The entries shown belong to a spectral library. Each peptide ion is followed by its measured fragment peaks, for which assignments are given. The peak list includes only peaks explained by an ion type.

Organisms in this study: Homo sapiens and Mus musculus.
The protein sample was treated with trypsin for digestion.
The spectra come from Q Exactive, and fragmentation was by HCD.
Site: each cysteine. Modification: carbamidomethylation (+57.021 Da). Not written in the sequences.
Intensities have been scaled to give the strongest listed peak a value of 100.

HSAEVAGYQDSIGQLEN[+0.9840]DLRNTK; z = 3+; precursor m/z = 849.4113
186.087 : 17 (int GQ)
201.123 : 16 (int SI)
225.098 : 89 (b2)
244.093 : 31 (int QD)
316.199 : 19 (y5²⁺)
373.711 : 57 (y6²⁺)
425.177 : 36 (b4)
431.224 : 37 (y7²⁺)
496.250 : 18 (a5)
524.243 : 57 (b5)
552.286 : 20 (y9²⁺)
564.244 : 21 (b11-H2O²⁺)
573.244 : 25 (b11²⁺)
595.281 : 55 (b6)
631.388 : 80 (y5)
644.829 : 37 (y11²⁺)
652.308 : 40 (b7)
746.418 : 63 (y6)
797.347 : 30 (b8-H2O)
815.366 : 59 (b8)
843.411 : 51 (p-H2O³⁺)
861.444 : 94 (y7)
943.429 : 29 (b9)
972.470 : 18 (y8-H2O)
976.469 : 23 (y17²⁺)
990.483 : 100 (y8)
1011.991 : 48 (y18²⁺)
1058.455 : 35 (b10)
1061.520 : 18 (y19²⁺)
1103.575 : 47 (y9)
1127.476 : 52 (b11-H2O)
1145.486 : 56 (b11)
1161.563 : 44 (y21²⁺)
1205.088 : 33 (y22²⁺)
1231.614 : 25 (y10)
1258.574 : 27 (b12)
1270.638 : 16 (y11-H2O)
1271.625 : 18 (y11-NH3)
1272.620 : 19 (y11-NH3 isotope)
1288.654 : 99 (y11)
1443.654 : 19 (b14)
1800.806 : 19 (b17)
Chance of being right: 99%

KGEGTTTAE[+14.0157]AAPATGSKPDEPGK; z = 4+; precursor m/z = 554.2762
169.097 : 29 (b2-NH3)
240.134 : 22 (int AAP)
301.187 : 49 (y3)
372.186 : 10 (b4)
395.203 : 21 (y12³⁺)
508.258 : 27 (y10²⁺)
543.778 : 23 (y11²⁺)
544.282 : 27 (y11²⁺ isotope)
556.273 : 28 (b6-H2O)
592.301 : 100 (y12²⁺)
627.820 : 28 (y13²⁺)
642.315 : 32 (y6)
657.320 : 42 (b7-H2O)
663.342 : 35 (y14²⁺)
675.327 : 29 (b7)
734.863 : 19 (y15²⁺)
746.369 : 53 (b8)
889.420 : 31 (b9)
914.458 : 22 (y9)
960.459 : 10 (b10)
1015.499 : 21 (y10)
1086.552 : 17 (y11)
1183.590 : 16 (y12)
Chance of being right: 90%